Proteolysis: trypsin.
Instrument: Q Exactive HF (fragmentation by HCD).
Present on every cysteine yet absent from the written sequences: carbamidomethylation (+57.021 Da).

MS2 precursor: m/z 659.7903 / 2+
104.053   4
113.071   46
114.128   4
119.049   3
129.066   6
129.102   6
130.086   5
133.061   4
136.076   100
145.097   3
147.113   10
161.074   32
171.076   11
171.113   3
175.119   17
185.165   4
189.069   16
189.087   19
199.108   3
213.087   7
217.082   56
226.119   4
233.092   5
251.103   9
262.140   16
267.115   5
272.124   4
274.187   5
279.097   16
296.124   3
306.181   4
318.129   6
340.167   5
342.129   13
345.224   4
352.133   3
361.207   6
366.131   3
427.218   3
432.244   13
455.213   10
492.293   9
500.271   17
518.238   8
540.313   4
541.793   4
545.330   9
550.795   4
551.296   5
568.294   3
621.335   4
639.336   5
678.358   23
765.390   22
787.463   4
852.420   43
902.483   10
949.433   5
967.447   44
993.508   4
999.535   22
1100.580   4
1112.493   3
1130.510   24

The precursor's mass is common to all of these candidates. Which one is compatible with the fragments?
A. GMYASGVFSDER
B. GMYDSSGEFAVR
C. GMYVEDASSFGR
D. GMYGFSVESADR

Select B (GMYDSSGEFAVR).

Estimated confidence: 0.99
Peak labels: 104.053 [imm M], 136.076 [imm Y], 161.074 [a2], 171.113 [internal-AV], 175.119 [y1], 189.069 [b2], 251.103 [internal-YD-CO], 274.187 [y2], 279.097 [internal-YD], 345.224 [y3], 352.133 [b3], 366.131 [internal-YDS], 492.293 [y4], 621.335 [y5], 678.358 [y6], 765.390 [y7], 852.420 [y8], 949.433 [y9-H2O], 967.447 [y9], 1112.493 [y10-H2O], 1130.510 [y10]